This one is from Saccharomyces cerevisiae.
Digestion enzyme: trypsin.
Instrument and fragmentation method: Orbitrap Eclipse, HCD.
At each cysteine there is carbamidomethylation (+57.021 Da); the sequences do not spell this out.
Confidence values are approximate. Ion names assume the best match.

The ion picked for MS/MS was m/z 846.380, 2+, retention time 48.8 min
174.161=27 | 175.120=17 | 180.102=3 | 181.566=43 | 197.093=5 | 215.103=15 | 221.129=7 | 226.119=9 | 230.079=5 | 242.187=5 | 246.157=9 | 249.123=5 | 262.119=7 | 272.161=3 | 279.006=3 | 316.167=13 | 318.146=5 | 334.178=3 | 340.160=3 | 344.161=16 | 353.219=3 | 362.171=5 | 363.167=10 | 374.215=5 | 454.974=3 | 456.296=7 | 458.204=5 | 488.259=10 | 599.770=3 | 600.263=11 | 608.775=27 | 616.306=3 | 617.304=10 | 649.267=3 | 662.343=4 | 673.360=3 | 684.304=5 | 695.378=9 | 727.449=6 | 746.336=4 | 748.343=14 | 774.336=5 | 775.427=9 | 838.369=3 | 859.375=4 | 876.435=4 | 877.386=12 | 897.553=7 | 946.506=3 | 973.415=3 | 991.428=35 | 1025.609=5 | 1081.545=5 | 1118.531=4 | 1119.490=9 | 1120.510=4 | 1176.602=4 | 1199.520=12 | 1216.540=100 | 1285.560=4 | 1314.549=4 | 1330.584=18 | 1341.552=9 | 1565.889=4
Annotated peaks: y1 +R = 175.120, y2 +A = 246.157, y3 +Q = 374.215, y4 +N = 488.259, y5 +E = 617.304, y6 +M = 748.343, y7 +E = 877.386, y8 +N = 991.428, y9 +Q = 1119.490, y10 +P = 1216.540, y10++ = 608.775, y11 +N = 1330.584, b2 +[Acetyl]-AT = 215.103, b3 +F = 362.171, y7-H2O = 859.375, y8-H2O = 973.415, y10-NH3 = 1199.520, y10-H2O++ = 599.770, b2-H2O = 197.093, b3-H2O = 344.161, b4-H2O = 458.204, b6-NH3 = 684.304, a3 = 334.178, int TF-CO = 221.129, int PQ = 226.119, int TF = 249.123, int FN = 262.119, int NPQ = 340.160, int TFN = 363.167
Likeliest peptide: [Acetyl]-ATFNPQNEMENQAR
Match confidence: very strong, 99%
Elemental formula: C69H106N22O26S | Theoretical neutral mass: 1690.7369 Da | Matched intensity: 62% | Taxon: Saccharomyces cerevisiae | Measured neutral mass: 1690.745 Da | Order not fixed by the main ion series: A1-T2